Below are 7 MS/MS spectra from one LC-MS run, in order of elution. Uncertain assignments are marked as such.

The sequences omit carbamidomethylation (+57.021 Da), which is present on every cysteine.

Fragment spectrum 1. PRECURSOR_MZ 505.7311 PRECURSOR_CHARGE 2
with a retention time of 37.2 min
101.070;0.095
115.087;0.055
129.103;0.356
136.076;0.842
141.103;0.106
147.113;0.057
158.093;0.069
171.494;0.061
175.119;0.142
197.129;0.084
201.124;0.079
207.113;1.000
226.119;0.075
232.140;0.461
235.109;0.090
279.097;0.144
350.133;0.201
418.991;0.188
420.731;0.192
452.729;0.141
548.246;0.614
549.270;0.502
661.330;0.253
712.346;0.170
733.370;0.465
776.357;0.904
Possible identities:
#1 AYDLSNN[Deamidated]GR 0.98
Marked peaks: y1 at 175.119 | y2 at 232.140 | y5 at 548.246 | y6 at 661.330 | y7 at 776.357 | b2 at 235.109 | b3 at 350.133 | y1-NH3 at 158.093 | a2 at 207.113 | internal LS at 201.124 | internal YD at 279.097 | Y immonium at 136.076

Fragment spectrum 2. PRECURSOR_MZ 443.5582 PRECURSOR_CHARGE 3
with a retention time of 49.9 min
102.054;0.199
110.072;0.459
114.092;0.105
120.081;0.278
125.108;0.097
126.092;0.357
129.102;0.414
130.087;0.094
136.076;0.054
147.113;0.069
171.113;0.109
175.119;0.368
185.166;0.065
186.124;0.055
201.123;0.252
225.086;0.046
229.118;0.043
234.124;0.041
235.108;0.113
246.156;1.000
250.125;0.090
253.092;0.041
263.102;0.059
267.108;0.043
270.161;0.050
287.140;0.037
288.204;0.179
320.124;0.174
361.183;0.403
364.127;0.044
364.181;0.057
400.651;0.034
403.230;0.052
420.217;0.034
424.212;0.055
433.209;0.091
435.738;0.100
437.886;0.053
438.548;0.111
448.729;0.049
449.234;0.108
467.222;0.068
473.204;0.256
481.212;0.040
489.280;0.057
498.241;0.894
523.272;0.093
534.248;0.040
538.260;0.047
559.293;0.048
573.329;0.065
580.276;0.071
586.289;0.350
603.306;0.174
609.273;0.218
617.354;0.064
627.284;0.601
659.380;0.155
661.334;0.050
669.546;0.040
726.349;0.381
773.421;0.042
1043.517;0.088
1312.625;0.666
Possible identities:
#1 [Acetyl]-KDFGLVEHDAR 0.75
Marked peaks: y1 at 175.119 | y2 at 246.156 | y3 at 361.183 | y4 at 498.241 | y5 at 627.284 | y6 at 726.349 | y7++ at 420.217 | y8++ at 448.729 | y9 at 1043.517 | b1 at 171.113 | b3 at 433.209 | b5 at 603.306 | y4-NH3 at 481.212 | y5-H2O at 609.273 | b4-NH3 at 473.204 | b5-NH3 at 586.289 | precursor-NH3+++ at 437.886 | internal VE-CO at 201.123 | internal VE at 229.118 | internal DF-CO at 235.108 | internal HD at 253.092 | internal DF at 263.102 | internal EH at 267.108 | internal DFG at 320.124 | E immonium at 102.054 | H immonium at 110.072 | F immonium at 120.081

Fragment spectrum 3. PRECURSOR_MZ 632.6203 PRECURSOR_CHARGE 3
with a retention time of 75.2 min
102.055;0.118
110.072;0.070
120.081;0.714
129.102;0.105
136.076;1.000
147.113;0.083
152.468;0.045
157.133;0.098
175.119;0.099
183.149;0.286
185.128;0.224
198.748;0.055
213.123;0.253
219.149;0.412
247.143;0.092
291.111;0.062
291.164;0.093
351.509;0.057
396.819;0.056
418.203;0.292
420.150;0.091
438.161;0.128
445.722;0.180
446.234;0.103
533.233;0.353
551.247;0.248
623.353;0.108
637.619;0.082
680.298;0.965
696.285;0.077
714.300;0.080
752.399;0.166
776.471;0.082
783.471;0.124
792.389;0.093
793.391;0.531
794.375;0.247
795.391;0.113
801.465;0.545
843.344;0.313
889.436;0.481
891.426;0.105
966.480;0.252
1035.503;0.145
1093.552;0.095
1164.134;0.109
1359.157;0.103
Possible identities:
#1 [Acetyl]-EHELYEYPLFDNER 0.75
Marked peaks: y1 at 175.119 | y3 at 418.203 | y4 at 533.233 | y5 at 680.298 | y6 at 793.391 | y7++ at 445.722 | y12++ at 794.375 | b3 at 438.161 | b4 at 551.247 | b5 at 714.300 | b6 at 843.344 | y8-H2O at 1035.503 | b2-H2O at 291.111 | b3-H2O at 420.150 | E immonium at 102.055 | H immonium at 110.072 | F immonium at 120.081 | Y immonium at 136.076

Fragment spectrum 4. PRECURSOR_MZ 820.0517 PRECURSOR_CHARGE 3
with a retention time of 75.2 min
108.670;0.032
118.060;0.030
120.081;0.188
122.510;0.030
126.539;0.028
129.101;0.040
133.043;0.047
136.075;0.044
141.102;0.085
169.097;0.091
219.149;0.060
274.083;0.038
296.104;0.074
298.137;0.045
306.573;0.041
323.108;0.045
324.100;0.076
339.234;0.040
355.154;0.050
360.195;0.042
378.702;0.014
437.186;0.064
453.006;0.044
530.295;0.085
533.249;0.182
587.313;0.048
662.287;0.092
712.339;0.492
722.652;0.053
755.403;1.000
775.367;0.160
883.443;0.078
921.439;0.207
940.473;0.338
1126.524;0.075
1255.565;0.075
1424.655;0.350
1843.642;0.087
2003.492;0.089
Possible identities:
#1 CYITLAQAVGMCM[Oxidation]GGAPAGPAGTGK with an M+3 precursor 0.50
#2 CYITLAQAVGM[Oxidation]CMGGAPAGPAGTGK with an M+3 precursor 0.40
These differ only in where the modification sits.
Marked peaks for the leading candidate: y6 at 530.295 | y7 at 587.313 | y9 at 755.403 | y12 at 940.473 | b2 at 324.100 | b3 at 437.186 | b8 at 921.439 | y1-H2O at 129.101 | a1 at 133.043 | a2 at 296.104 | internal AP-CO at 141.102 | internal AP at 169.097 | Y immonium at 136.075

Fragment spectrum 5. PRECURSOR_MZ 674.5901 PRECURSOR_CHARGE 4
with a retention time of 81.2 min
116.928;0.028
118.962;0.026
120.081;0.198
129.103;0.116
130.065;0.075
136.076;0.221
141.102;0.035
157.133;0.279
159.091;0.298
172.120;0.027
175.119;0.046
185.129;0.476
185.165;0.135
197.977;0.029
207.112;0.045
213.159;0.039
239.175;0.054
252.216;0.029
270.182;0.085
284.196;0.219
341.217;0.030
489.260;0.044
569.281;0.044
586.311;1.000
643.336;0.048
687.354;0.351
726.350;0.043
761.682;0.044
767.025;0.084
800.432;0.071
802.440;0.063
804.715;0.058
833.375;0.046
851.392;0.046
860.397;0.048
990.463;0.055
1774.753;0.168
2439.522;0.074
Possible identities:
#1 ALVIGVYADEEDKNDAGILTPAGWR with a sodium ion in place of a proton (+21.982 Da) (unlocalised) 0.40
Marked peaks: y1 at 175.119 | y4 at 489.260 | y5 at 586.311 | y6 at 687.354 | y7 at 800.432 | y18++ at 990.463 | y21+++ at 767.025 | y22+++ at 804.715 | b2 at 185.129 | b3 at 284.196 | y5-NH3 at 569.281 | a2 at 157.133 | internal LV-CO at 185.165 | internal LV at 213.159 | internal VIG at 270.182 | Y immonium at 136.076 | W immonium at 159.091

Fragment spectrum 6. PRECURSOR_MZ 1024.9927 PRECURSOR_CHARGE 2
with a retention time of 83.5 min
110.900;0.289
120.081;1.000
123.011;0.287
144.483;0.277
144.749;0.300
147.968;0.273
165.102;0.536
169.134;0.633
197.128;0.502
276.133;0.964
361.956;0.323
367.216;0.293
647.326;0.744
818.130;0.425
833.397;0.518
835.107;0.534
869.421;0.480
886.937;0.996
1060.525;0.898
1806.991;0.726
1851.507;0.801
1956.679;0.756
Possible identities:
#1 FQPVNECINLWLCQAR with an M+1 precursor 0.85
Marked peaks: y5 at 647.326 | y6 at 833.397 | y8 at 1060.525 | y14++ at 886.937 | b2 at 276.133 | internal PV-CO at 169.134 | internal PV at 197.128 | F immonium at 120.081

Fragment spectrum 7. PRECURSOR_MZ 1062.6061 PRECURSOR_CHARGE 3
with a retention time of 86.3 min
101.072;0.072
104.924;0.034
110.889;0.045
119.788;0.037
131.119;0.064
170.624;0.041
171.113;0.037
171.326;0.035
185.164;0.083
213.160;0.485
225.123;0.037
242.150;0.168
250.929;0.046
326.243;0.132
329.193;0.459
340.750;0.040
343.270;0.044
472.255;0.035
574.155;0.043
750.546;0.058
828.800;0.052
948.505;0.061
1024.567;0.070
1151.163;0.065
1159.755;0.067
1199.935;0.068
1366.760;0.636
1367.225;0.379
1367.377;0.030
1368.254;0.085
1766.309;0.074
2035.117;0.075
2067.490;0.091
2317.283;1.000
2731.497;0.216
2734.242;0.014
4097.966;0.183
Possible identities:
#1 VLLQPTSEPQFVTVAGPLGVKPSAIVLDPGR 0.60
Marked peaks: y3 at 329.193 | y27++ at 1366.760 | b2 at 213.160 | b3 at 326.243 | b9-NH3 at 948.505 | a2 at 185.164 | internal PQFV at 472.255 | Q immonium at 101.072

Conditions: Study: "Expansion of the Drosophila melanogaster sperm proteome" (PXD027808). Sample species: Drosophila melanogaster. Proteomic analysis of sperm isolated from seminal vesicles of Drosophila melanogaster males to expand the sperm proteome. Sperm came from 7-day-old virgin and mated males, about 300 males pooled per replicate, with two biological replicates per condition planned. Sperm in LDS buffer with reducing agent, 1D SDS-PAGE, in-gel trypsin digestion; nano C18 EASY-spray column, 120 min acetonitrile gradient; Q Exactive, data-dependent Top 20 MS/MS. Sample details: strain: w1118; material: sperm from seminal vesicles; time: 7 days old; medium: cornmeal medium. The sample was digested using trypsin. For these measurements the instrument was Q Exactive.